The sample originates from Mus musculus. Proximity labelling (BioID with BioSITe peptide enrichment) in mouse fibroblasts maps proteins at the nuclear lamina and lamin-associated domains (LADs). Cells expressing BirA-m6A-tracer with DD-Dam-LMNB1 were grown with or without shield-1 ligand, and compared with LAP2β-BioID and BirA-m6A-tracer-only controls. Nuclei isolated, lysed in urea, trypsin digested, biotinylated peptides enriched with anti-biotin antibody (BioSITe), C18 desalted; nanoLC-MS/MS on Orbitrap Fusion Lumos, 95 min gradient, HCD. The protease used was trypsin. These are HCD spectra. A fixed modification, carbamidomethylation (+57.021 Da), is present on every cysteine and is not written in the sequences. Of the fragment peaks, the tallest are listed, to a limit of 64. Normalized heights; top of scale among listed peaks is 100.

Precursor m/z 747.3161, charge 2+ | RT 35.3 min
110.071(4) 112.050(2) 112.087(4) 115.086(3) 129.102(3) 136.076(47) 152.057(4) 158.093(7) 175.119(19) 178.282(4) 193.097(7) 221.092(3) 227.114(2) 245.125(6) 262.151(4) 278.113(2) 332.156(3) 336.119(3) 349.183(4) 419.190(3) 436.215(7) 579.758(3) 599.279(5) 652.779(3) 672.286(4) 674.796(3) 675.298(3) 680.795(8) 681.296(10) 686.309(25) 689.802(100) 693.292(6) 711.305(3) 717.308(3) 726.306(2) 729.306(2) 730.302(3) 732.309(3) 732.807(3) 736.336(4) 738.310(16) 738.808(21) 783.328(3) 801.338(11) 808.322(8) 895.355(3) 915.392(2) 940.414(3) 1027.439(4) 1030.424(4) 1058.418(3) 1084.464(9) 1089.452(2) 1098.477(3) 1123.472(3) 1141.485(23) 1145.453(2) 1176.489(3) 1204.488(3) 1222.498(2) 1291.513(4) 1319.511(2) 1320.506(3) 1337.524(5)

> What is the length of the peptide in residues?
14 residues in total.

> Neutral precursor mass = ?
Multiplying (m/z − 1.00728) by 2 gives a neutral mass of 1492.618 Da.

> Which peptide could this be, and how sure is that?
DGYGGSRDSYSSSR
How sure: near certain, 99%

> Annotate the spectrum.
112.087 imm R-NH3
136.076 imm Y
158.093 y1-NH3
175.119 y1
193.097 GY-CO internal
221.092 GY internal
245.125 y2-NH3
262.151 y2
278.113 GYG internal
332.156 y3-NH3
336.119 b3
349.183 y3
419.190 y4-NH3
436.215 y4
579.758 y11²⁺
599.279 y5
652.779 y12-NH3²⁺
680.795 y13-H2O²⁺
681.296 y13-NH3²⁺
686.309 y6
689.802 y13²⁺
693.292 b7
738.310 precursor-H2O²⁺
738.808 precursor-NH3²⁺
783.328 y7-H2O
801.338 y7
808.322 b8
895.355 b9
940.414 y8-NH3
1027.439 y9-NH3
1030.424 a10
1058.418 b10
1084.464 y10-NH3
1141.485 y11-NH3
1145.453 b11
1291.513 a13
1319.511 b13
1320.506 b13 M+1

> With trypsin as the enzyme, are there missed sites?
1 skipped, after R7.

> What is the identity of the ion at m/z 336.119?
Ion b3 is the peak at m/z 336.119: the first 3 residues (DGY), charge 1+.

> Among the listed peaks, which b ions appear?
b3, b7, b8, b9, b10, b11 and b13.